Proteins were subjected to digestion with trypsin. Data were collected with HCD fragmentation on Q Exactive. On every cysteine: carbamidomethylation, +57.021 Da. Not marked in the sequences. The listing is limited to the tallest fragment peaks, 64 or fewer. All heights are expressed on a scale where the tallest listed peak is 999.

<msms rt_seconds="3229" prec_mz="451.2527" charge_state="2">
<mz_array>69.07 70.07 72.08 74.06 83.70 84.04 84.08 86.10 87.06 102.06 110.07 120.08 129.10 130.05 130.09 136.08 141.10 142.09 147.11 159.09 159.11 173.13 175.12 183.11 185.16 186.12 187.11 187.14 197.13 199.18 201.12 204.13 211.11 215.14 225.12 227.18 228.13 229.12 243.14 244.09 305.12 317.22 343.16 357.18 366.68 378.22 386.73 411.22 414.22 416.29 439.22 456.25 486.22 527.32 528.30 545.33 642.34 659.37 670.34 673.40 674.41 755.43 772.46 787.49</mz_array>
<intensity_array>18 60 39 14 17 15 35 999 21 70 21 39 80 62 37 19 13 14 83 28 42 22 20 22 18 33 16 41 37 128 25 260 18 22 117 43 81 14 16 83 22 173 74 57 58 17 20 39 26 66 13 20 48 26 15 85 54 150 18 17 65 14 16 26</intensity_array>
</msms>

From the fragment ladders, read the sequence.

Given a precursor m/z of 451.2527 and a charge of 2+, the neutral mass equals 900.491 Da.

Starting from water plus a proton (19.018), the y series reads from the C-terminus:
y1 147.11: +128.09 = K
y2 204.13: +57.02 = G
y3 317.22: +113.09 = L/I
y4 416.29: +99.07 = V
y5 545.33: +129.04 = E
y6 659.37: +114.04 = N
y7 772.46: +113.09 = L/I
Remainder from the last y ion to MH+: 129.04 = possibly E

Series: b; read from: N-terminus; start: a proton (1.007):
b1 130.05: +129.04 = possibly E
b2 243.14: +113.09 = L/I
b3 357.18: +114.04 = N
b4 486.22: +129.04 = E

Together the steps give {129.04}LNEVLGK, with each open stretch written as its mass. Leu and Ile weigh the same, so both are written L.

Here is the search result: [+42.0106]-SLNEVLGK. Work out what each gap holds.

[+42.0106]-S accounts for the 129.04 gap (calc. 129.043).
Total: 900.492 Da calculated, 900.491 Da from the precursor.

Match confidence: 0.99
What each peak is:
| m/z | ion |
|---|---|
| 72.08 | immonium V |
| 84.04 | immonium E-H2O |
| 84.08 | immonium K-NH3 |
| 86.10 | immonium L/I |
| 87.06 | immonium N |
| 102.06 | a1 |
| 129.10 | y1-H2O |
| 130.05 | b1 |
| 130.09 | y1-NH3 |
| 147.11 | y1 |
| 186.12 | y2-H2O |
| 187.11 | y2-NH3 |
| 201.12 | internal-EV-CO |
| 204.13 | y2 |
| 211.11 | internal-EV-H2O |
| 215.14 | a2 |
| 225.12 | b2-H2O |
| 228.13 | internal-LN |
| 229.12 | internal-EV |
| 243.14 | b2 |
| 244.09 | internal-NE |
| 317.22 | y3 |
| 343.16 | internal-NEV |
| 357.18 | b3 |
| 378.22 | y7-NH3++ |
| 386.73 | y7++ |
| 416.29 | y4 |
| 456.25 | internal-LNEV |
| 486.22 | b4 |
| 527.32 | y5-H2O |
| 528.30 | y5-NH3 |
| 545.33 | y5 |
| 642.34 | y6-NH3 |
| 659.37 | y6 |
| 755.43 | y7-NH3 |
| 772.46 | y7 |